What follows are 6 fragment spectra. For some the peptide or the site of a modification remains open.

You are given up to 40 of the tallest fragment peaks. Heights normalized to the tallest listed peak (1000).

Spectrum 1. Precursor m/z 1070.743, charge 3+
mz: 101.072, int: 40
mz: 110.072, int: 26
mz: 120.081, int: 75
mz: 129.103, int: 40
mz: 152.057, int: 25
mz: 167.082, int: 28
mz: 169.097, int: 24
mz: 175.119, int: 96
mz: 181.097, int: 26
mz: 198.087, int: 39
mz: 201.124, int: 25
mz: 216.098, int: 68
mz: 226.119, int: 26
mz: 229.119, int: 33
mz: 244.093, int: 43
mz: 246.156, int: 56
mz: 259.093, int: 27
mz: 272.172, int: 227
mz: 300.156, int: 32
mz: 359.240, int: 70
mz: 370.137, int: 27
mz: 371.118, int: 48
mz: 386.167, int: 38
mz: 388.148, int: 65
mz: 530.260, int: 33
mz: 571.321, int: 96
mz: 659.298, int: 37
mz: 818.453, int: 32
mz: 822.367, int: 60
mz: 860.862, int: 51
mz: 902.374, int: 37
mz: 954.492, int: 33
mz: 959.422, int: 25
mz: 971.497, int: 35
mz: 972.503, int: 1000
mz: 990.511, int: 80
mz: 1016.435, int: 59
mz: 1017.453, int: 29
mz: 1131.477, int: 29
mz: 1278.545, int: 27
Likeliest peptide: not identified
Measured neutral mass: 3209.207 Da

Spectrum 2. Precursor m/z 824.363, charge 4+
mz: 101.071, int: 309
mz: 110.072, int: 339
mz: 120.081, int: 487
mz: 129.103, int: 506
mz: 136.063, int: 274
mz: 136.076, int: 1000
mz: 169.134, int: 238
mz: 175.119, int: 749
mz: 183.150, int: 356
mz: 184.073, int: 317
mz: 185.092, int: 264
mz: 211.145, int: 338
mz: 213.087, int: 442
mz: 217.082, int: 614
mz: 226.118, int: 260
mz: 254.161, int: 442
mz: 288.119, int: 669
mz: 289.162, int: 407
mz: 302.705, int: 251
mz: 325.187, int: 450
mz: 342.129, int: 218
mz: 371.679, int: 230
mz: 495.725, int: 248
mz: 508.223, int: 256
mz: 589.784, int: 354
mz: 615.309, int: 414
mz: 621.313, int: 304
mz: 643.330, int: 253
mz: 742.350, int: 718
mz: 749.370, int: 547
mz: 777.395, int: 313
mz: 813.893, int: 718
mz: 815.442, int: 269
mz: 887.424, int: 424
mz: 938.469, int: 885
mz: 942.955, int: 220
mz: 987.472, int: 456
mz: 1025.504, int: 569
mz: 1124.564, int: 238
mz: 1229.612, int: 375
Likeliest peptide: unidentified
Measured neutral mass: 3293.423 Da

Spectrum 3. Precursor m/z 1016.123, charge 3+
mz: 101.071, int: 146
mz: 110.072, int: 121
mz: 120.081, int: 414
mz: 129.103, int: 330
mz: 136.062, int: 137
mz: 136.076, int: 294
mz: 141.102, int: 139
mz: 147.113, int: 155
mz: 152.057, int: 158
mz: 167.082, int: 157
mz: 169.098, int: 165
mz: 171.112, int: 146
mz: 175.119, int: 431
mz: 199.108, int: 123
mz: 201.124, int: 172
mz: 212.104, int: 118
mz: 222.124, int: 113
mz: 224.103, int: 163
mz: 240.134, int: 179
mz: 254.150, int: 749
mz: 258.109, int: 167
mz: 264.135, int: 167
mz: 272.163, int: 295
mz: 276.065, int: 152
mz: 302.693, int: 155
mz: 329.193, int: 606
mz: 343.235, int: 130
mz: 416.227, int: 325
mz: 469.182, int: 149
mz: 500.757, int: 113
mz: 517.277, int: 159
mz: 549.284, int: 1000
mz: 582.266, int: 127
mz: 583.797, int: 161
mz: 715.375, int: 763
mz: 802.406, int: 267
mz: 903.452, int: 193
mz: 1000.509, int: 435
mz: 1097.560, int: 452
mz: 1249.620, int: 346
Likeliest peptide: no confident match
Measured neutral mass: 3045.347 Da

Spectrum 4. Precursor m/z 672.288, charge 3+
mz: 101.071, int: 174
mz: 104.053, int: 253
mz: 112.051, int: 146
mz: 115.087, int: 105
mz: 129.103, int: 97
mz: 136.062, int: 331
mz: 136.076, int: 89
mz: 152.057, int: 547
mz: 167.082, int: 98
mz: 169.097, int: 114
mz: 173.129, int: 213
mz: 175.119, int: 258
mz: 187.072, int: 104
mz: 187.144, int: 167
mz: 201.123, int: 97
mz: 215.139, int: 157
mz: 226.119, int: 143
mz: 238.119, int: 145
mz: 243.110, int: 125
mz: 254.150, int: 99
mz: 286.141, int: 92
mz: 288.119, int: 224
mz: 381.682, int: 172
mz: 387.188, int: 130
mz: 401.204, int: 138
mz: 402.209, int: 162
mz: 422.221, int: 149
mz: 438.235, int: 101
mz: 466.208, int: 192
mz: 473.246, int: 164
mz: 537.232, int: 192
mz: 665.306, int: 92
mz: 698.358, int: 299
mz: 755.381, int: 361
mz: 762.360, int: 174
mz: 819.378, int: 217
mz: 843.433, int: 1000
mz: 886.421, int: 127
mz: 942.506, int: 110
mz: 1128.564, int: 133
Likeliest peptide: no reliable match
Measured neutral mass: 2013.842 Da

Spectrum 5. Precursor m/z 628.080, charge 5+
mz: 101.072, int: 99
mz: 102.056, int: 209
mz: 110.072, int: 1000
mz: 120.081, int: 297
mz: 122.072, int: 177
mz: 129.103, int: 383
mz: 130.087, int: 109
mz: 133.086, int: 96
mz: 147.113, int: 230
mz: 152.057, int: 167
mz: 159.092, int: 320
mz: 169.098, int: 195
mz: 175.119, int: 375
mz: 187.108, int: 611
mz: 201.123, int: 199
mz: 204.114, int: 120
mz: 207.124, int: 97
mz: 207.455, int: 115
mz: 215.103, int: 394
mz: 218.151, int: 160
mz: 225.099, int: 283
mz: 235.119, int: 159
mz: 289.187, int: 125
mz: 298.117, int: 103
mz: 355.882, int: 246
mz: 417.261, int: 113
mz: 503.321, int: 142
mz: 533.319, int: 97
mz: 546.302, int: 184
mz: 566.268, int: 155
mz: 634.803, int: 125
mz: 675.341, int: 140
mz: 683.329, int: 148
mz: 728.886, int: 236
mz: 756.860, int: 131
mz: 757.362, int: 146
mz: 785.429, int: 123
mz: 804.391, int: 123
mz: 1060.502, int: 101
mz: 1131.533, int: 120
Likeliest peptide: unidentified
Measured neutral mass: 3135.364 Da

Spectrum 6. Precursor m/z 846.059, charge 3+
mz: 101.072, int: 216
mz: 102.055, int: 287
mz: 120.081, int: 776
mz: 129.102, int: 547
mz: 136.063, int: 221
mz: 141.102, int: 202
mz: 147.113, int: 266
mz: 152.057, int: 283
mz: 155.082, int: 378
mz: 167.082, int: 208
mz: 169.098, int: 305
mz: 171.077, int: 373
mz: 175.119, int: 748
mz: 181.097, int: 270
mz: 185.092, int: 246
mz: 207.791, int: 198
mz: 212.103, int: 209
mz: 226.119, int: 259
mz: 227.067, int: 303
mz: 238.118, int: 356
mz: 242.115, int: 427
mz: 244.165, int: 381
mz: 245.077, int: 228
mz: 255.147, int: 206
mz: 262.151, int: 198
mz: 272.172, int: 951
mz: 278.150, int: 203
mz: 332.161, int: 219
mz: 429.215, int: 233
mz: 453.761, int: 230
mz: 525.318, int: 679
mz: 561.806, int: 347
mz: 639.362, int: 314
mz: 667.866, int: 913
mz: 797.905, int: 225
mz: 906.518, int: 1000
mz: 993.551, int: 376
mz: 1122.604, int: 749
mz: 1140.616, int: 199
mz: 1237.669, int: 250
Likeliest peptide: unassigned
Measured neutral mass: 2535.155 Da

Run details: The biological material was derived from Neurospora crassa. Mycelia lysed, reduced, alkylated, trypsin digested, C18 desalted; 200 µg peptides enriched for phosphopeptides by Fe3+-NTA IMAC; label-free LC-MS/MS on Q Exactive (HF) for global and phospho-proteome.